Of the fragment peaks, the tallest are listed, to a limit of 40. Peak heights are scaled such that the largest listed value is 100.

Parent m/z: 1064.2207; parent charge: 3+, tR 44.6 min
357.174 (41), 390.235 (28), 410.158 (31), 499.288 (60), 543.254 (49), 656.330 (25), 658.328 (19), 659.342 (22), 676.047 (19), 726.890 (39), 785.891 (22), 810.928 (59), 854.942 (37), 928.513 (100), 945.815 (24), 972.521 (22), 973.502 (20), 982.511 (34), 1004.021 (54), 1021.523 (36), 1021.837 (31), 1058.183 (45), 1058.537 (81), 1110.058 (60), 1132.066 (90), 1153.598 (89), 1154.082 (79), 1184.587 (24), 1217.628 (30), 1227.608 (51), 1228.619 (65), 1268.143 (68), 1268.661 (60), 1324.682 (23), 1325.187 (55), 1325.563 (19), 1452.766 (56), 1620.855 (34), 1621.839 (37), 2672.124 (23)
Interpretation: INEWLTKSPDGNKSPAPKPSDLRPGDVSGK
How sure: 90%
Modified residues: none; Precursor error: -0.5 ppm; Explained intensity: 70%; Backbone bonds with an ion: 13 of 29
Fragment ions:
357.174 41 b3
390.235 28 y4
410.158 31 ?
499.288 60 ?
543.254 49 b4
656.330 25 b5
658.328 19 ?
659.342 22 y7
676.047 19 ?
726.890 39 y14(2+)
785.891 22 b14(2+)
810.928 59 y16(2+)
854.942 37 ?
928.513 100 y9
945.815 24 ?
972.521 22 b8
973.502 20 b18-H2O(2+)
982.511 34 b18(2+)
1004.021 54 y20(2+)
1021.523 36 ?
1021.837 31 ?
1058.183 45 ?
1058.537 81 precursor-NH3(3+)
1110.058 60 y22(2+)
1132.066 90 b21(2+)
1153.598 89 y23(2+)
1154.082 79 ?
1184.587 24 b10
1217.628 30 y24(2+)
1227.608 51 y12
1228.619 65 y12 isotope
1268.143 68 y25(2+)
1268.661 60 ?
1324.682 23 y26(2+)
1325.187 55 y26(2+) isotope
1325.563 19 ?
1452.766 56 y14
1620.855 34 y16
1621.839 37 ?
2672.124 23 ?

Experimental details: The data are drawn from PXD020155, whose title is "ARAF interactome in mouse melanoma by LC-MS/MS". The sample originates from Mus musculus. Conditions of this sample: strain: NRAS-mutated mouse melanoma cells; material: cultured melanoma cells; medium: HAM F-12 with 10% fetal bovine serum; extract: anti-ARAF immunoprecipitation, on-bead tryptic digest. For digestion, trypsin was used. Acquired on Q Exactive HF-X with HCD.